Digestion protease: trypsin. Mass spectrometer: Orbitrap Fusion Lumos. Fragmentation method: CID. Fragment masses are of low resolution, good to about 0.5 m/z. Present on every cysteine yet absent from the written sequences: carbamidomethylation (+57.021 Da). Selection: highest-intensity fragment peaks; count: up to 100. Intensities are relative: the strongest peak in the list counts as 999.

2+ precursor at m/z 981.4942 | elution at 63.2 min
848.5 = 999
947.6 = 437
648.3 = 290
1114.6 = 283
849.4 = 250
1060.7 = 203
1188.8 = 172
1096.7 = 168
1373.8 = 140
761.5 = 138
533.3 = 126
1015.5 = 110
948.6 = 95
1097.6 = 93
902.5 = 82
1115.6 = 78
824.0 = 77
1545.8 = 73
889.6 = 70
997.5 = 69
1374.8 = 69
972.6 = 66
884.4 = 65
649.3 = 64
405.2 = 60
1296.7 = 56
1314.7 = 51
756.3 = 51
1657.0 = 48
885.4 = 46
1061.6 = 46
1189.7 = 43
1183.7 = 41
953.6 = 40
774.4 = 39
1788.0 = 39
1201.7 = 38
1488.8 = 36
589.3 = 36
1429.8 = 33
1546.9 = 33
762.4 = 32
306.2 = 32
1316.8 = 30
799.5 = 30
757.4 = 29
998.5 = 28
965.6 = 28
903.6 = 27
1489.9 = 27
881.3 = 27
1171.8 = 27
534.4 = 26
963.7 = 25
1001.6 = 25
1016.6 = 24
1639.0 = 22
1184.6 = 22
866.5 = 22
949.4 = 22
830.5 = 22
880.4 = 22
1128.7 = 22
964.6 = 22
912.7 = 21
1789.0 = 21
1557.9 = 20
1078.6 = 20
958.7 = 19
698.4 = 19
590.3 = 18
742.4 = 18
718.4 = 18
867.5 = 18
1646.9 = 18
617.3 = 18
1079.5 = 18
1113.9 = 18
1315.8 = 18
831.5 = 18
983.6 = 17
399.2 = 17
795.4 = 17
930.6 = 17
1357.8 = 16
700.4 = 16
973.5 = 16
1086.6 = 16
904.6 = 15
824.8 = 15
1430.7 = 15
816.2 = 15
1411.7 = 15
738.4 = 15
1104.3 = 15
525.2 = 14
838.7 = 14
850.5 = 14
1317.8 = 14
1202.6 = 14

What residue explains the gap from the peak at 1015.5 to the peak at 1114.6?
Difference 99.1, in line with valine (V) (residue mass 99.1).

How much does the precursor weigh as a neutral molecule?
First m/z − 1.00728, then × 2: 1960.974 Da.

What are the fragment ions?
y2 +MR (306.2), y3 +V (405.2), y4 +Q (533.3), y5 +D (648.3), y6 +L (761.5), y7 +S (848.5), y8 +V (947.6), y9 +I (1060.7), y10 +Q (1188.8), y11 +Q (1316.8), y12 +G (1373.8), y13 +D (1488.8), y14 +G (1545.8), y15++ +T (824.0), y16++ +M (889.6), b6 (589.3), b8 +GQ (774.4), b9 +Q (902.5), b10 +I (1015.5), b11 +V (1114.6), b12 +S (1201.7), b13 +L (1314.7), b14 +D (1429.8), b15 +Q (1557.9), b16 +V (1657.0), b17 +M (1788.0), y7-H2O (830.5), y10-NH3 (1171.8), b8-H2O (756.3), b9-H2O (884.4), b10-H2O (997.5), b11-H2O (1096.7), b12-H2O (1183.7), b13-H2O (1296.7), b16-H2O (1639.0), precursor-H2O++ (972.6), y4 iso1 (534.4), b6 iso1 (590.3), y5 iso1 (649.3), y6 iso1 (762.4), y7 iso1 (849.4), b9 iso1 (903.6), y8 iso1 (948.6), b10 iso1 (1016.6), y9 iso1 (1061.6), b11 iso1 (1115.6), y10 iso1 (1189.7), b12 iso1 (1202.6), b13 iso1 (1315.8), y11 iso1 (1317.8), y12 iso1 (1374.8), b14 iso1 (1430.7), y13 iso1 (1489.9), y14 iso1 (1546.9), b17 iso1 (1789.0)

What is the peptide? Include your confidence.
LAMTGDGQQIVSLDQVMR
Match probability: 99%

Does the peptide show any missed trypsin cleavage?
It has none.

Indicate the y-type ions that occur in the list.
y2, y3, y4, y5, y6, y7, y8, y9, y10, y11, y12, y13, y14, y15 and y16.

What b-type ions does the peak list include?
b6, b8, b9, b10, b11, b12, b13, b14, b15, b16 and b17.